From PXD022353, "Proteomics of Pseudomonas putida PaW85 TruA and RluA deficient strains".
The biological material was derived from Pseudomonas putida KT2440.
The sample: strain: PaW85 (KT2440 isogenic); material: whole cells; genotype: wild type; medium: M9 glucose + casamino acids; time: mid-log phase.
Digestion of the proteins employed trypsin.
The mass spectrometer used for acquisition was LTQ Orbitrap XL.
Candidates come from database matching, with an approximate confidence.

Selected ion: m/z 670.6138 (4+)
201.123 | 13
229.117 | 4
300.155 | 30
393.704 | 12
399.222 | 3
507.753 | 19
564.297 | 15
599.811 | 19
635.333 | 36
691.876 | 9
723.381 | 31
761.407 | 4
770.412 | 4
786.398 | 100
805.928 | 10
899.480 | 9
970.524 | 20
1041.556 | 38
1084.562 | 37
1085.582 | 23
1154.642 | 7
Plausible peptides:
1. VALDIPAEHDILTHLAALPAEEAAAK (confidence 90%)
Elemental formula: C120H195N31O38
Calculated mass: 2678.4279 Da
Mass error: -0.7 ppm
Bonds covered: 7 of 25
Measured neutral mass: 2678.426 Da
Interpreted peaks: {"786.398": "y8", "393.704": "y8 2+", "899.480": "y9", "970.524": "y10", "1041.556": "y11", "1154.642": "y12", "1084.562": "y21 2+", "723.381": "y21 3+", "399.222": "b4", "201.123": "y2-NH3", "229.117": "int(LD)", "300.155": "int(ALD)"}